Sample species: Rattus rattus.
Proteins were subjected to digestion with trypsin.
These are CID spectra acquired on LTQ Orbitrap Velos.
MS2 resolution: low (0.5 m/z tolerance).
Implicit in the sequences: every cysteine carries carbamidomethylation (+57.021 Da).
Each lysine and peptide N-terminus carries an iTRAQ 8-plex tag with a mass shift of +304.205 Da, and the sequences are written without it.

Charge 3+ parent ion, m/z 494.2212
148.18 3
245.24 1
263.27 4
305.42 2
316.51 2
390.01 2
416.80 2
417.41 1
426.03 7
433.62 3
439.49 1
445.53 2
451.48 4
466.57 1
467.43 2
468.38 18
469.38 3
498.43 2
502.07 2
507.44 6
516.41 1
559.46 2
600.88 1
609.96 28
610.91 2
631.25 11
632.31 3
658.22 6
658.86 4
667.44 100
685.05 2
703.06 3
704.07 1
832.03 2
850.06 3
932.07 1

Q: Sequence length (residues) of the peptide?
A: 9 amino acid residues.

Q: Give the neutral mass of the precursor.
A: 1479.642 Da, the result of (m/z minus 1.00728) times 3.

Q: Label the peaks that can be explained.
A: 148.18: y1, 263.27: y2, 703.06: y6, 426.03: y7++, 507.44: y8++, 468.38: b1, 631.25: b2, 609.96: b7++, 667.44: b8++, 658.22: b8-H2O++, 469.38: b1 M+1, 632.31: b2 M+1, 704.07: y6 M+1

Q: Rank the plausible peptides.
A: YYFSHDTDE [near certain]

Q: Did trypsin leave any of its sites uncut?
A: Count: 0.